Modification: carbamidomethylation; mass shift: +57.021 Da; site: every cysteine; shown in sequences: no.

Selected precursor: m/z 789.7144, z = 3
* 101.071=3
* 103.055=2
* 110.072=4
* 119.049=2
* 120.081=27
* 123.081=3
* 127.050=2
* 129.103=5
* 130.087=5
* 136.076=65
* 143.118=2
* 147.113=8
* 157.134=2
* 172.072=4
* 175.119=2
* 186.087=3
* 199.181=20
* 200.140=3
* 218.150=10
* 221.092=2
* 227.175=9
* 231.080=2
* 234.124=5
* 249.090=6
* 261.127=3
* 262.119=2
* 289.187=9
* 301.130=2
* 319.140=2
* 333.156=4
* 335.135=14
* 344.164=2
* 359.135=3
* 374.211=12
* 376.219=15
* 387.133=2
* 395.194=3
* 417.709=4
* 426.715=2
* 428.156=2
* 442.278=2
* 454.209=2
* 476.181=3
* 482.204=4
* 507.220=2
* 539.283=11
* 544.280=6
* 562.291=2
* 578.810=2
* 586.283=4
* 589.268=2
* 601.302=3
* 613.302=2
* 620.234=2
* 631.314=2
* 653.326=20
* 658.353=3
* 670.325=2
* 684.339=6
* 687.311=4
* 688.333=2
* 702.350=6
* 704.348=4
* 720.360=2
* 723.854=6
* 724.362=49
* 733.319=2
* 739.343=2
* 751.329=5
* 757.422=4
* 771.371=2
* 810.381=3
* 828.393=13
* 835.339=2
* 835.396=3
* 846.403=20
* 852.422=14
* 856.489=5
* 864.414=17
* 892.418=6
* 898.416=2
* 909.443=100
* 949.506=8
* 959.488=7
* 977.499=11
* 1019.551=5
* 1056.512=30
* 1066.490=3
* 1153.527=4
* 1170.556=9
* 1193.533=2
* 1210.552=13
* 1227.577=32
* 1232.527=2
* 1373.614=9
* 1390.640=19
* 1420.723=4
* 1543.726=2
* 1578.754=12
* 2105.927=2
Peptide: IIM[+15.9949]TSSASGIYGNFGQANYSAAK
Chance of being right: 0.99
Other possibilities: nothing close
Monoisotopic mass: 2366.1213 Da | Precursor mass error: +0.0 ppm | Matched intensity: 81% | Source protein: Peroxisomal multifunctional enzyme type 2 (HSD17B4, P51659) | Taxon: Homo sapiens
Peak annotations:
  909.443 y9
  136.076 Y immonium
  724.362 y7
  1227.577 y12
  1056.512 y10
  120.081 F immonium
  199.181 a2
  653.326 y6
  846.403 b9-H2O
  1390.640 y13
  864.414 b9
  376.219 y4
  852.422 y8
  335.135 int YGN
  1210.552 y12-NH3
  374.211 b3
  539.283 y5
  977.499 b10
  218.150 y2
  227.175 b2
  1170.556 y11
  1373.614 y13-NH3
  289.187 y3
  147.113 y1
  949.506 a10
  959.488 b10-H2O
  249.090 int M[+15.9949]T
  702.350 b7-H2O
  544.280 b5-H2O
  892.418 y9-NH3
  129.103 y1-H2O
  234.124 int NF-CO
  130.087 y1-NH3
  1153.527 y11-NH3
  417.709 y8-H2O²⁺
  333.156 int FGQ
  482.204 int YGNF
  172.072 int GN
  687.311 y13-NH3²⁺
  835.396 y8-NH3
  186.087 int GQ
  261.127 int IM[+15.9949]
  101.071 Q immonium
  200.140 y2-H2O
  262.119 int NF
  631.314 b6-H2O
  720.360 b7
  231.080 int M[+15.9949]T-H2O
  319.140 int GNF
  221.092 int YG
  1543.726 y15-NH3
  426.715 y8²⁺
  562.291 b5

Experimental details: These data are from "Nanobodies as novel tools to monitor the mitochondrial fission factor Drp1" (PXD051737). The specimen is from Homo sapiens. Sample conditions: strain: HEK293; material: cell lysate pull-down (bound fraction); extract: nanotrap immunoprecipitation. The peptides result from digestion with trypsin. The instrument was Q Exactive HF. Processing: isotope clusters collapsed and converted to charge 1; other peaks left as measured.